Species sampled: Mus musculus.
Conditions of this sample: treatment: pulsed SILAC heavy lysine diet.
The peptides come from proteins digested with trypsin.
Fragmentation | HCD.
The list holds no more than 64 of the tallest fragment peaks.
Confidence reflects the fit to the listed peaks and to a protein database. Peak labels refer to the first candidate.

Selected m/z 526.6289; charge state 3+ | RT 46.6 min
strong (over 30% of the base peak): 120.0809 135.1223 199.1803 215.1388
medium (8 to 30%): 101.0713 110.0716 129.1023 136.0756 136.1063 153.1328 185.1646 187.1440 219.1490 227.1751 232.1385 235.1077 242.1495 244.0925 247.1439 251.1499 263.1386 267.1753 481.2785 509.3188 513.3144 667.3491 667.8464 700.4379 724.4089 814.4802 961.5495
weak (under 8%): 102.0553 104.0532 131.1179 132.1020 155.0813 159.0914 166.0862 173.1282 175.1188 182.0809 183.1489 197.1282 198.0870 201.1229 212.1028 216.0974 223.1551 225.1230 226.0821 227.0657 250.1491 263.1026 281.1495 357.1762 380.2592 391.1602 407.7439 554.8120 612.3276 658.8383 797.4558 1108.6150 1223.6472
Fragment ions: 153.1328 is y(1)+ +K(+6.02) | 267.1753 is y(2)+ +N | 380.2592 is y(3)+ +L | 700.4379 is y(6)+ +GK(+6.02)E | 814.4802 is y(7)+ +N | 407.7439 is y(7)++ | 961.5495 is y(8)+ +F | 481.2785 is y(8)++ | 1108.6150 is y(9)+ +F | 554.8120 is y(9)++ | 1223.6472 is y(10)+ +D | 612.3276 is y(10)++ | 227.1751 is b(2)+ +LL | 135.1223 is y(1)-H2O+ | 136.1063 is y(1)-NH3+ | 250.1491 is y(2)-NH3+ | 797.4558 is y(7)-NH3+ | 667.3491 is y(11)-H2O++ | 667.8464 is y(11)-NH3++ | 199.1803 is a(2)+ | 216.0974 is int QD-CO | 235.1077 is int DF-CO | 242.1495 is int LQ | 244.0925 is int QD | 263.1026 is int DF | 357.1762 is int LQD | 391.1602 is int QDF | 101.0713 is immonium Q | 102.0553 is immonium E | 120.0809 is immonium F
Proposed peptides: {"LLQDFFNGK(+6.02)ELNK(+6.02)": "firm"}
Theoretical neutral mass: 1576.8652 Da
Intensity explained: 59%
Bonds covered: 9 of 12
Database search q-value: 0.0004
Precursor neutral mass: 1576.865 Da